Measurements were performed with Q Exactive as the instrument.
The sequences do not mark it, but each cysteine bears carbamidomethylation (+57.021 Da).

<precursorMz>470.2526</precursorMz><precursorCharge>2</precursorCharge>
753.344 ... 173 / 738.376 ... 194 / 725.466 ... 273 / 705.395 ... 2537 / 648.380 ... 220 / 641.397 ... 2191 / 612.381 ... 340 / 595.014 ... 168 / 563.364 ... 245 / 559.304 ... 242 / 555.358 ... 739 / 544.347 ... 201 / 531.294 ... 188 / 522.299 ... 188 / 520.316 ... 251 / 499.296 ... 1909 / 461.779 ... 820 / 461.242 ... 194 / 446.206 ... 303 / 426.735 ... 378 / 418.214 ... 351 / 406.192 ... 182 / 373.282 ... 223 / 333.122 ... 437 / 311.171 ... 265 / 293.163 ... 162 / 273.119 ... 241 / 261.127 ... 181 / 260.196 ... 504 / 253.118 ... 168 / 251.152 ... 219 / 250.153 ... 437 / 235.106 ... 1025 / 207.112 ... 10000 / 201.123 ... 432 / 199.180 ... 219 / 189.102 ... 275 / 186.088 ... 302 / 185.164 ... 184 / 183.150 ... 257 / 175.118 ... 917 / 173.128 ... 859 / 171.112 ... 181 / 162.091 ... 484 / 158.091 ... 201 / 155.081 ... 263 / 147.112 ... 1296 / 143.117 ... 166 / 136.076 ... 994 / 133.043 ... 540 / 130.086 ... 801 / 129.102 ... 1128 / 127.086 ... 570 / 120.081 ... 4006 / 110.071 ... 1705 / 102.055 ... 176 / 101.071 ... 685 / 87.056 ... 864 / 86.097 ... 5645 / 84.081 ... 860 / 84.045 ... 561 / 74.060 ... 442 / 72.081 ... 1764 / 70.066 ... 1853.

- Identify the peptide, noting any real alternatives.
  SFGQM[+15.9949]LLK (prob. 99%)

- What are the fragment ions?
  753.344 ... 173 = ? / 738.376 ... 194 = ? / 725.466 ... 273 = ? / 705.395 ... 2537 = y6 / 648.380 ... 220 = y5 / 641.397 ... 2191 = y6-CH4SO / 612.381 ... 340 = ? / 595.014 ... 168 = ? / 563.364 ... 245 = ? / 559.304 ... 242 = ? / 555.358 ... 739 = ? / 544.347 ... 201 = ? / 531.294 ... 188 = ? / 522.299 ... 188 = ? / 520.316 ... 251 = y4 / 499.296 ... 1909 = ? / 461.779 ... 820 = ? / 461.242 ... 194 = prec-H2O^2+ / 446.206 ... 303 = int. GQM[+15.9949]L / 426.735 ... 378 = y7^2+ / 418.214 ... 351 = ? / 406.192 ... 182 = ? / 373.282 ... 223 = y3 / 333.122 ... 437 = int. GQM[+15.9949] / 311.171 ... 265 = ? / 293.163 ... 162 = ? / 273.119 ... 241 = ? / 261.127 ... 181 = int. M[+15.9949]L / 260.196 ... 504 = y2 / 253.118 ... 168 = ? / 251.152 ... 219 = ? / 250.153 ... 437 = ? / 235.106 ... 1025 = b2 / 207.112 ... 10000 = a2 / 201.123 ... 432 = ? / 199.180 ... 219 = ? / 189.102 ... 275 = ? / 186.088 ... 302 = int. GQ / 185.164 ... 184 = ? / 183.150 ... 257 = ? / 175.118 ... 917 = ? / 173.128 ... 859 = ? / 171.112 ... 181 = ? / 162.091 ... 484 = ? / 158.091 ... 201 = int. GQ-CO / 155.081 ... 263 = ? / 147.112 ... 1296 = y1 / 143.117 ... 166 = ? / 136.076 ... 994 = ? / 133.043 ... 540 = ? / 130.086 ... 801 = y1-NH3 / 129.102 ... 1128 = y1-H2O / 127.086 ... 570 = ? / 120.081 ... 4006 = Imm-F / 110.071 ... 1705 = ? / 102.055 ... 176 = ? / 101.071 ... 685 = Imm-Q / 87.056 ... 864 = ? / 86.097 ... 5645 = Imm-L/I / 84.081 ... 860 = Imm-K-NH3 / 84.045 ... 561 = Imm-Q-NH3 / 74.060 ... 442 = ? / 72.081 ... 1764 = ? / 70.066 ... 1853 = ?.

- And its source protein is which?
  Centromere/kinetochore protein zw10 homolog (ZW10, O43264), residues 243 to 250.

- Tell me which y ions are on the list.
  y1, y2, y3, y4, y5, y6 and y7.

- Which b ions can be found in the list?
  b2.